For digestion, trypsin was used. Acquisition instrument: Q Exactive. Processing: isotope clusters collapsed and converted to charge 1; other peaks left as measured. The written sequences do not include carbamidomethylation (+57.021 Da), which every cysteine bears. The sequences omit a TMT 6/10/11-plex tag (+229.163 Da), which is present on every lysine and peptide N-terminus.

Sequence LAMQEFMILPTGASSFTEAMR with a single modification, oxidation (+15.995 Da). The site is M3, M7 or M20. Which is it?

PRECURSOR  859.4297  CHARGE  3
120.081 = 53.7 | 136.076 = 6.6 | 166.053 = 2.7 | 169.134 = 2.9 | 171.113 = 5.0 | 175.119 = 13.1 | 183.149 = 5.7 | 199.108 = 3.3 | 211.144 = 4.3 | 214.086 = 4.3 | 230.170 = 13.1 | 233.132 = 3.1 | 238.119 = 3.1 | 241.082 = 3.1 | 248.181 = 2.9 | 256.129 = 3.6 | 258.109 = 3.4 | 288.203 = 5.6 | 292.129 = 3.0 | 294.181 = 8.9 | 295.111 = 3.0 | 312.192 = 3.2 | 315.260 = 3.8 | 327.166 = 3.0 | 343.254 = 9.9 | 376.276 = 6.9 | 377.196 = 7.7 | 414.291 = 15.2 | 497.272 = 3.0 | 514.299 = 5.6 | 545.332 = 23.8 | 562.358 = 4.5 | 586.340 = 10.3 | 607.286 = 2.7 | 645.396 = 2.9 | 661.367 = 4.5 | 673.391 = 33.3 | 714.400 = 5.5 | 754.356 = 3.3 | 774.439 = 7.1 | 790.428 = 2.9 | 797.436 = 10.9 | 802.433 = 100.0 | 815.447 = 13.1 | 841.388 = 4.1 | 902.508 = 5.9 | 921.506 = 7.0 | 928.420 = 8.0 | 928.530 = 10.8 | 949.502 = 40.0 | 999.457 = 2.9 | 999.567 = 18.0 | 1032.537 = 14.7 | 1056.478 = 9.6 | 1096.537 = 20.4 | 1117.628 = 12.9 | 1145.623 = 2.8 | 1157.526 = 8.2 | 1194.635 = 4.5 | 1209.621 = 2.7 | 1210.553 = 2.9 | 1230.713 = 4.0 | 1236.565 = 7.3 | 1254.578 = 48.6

When tested against b4 at 673.391, b5 at 802.433 and b6 at 949.502, the placement at M7 holds and the placement at M3 does not. y10 at 1056.478, b7 at 1096.537 and y12 at 1254.578 can be matched with the modification on M7, but not with it on M20. The modification is assigned to M7: LAMQEFM[+15.9949]ILPTGASSFTEAMR.

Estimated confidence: 0.99
Fragment annotation:
b5	802.43
imm(F)	120.08
y12	1254.58
b6	949.50
b4	673.39
b3	545.33
b7	1096.54
b2	414.29
b7-CH4SO	1032.54
y1	175.12
whole tag	230.17
b1	343.25
y10	1056.48
int. LPT-H2O	294.18
y11	1157.53
y8	928.42
y3	377.20
y12-H2O	1236.57
a5	774.44
a6	921.51
int. LP-CO	183.15
int. PT-CO	171.11
int. LP	211.14
y7	841.39
a1	315.26
int. PTG	256.13
int. QE	258.11
y6	754.36
int. PT	199.11
int. LPT	312.19
int. PTG-H2O	238.12
int. PTGA	327.17
int. FM[+15.9949]	295.11
y9	999.46
a4	645.40
b8-CH4SO	1145.62
y5	607.29
b8	1209.62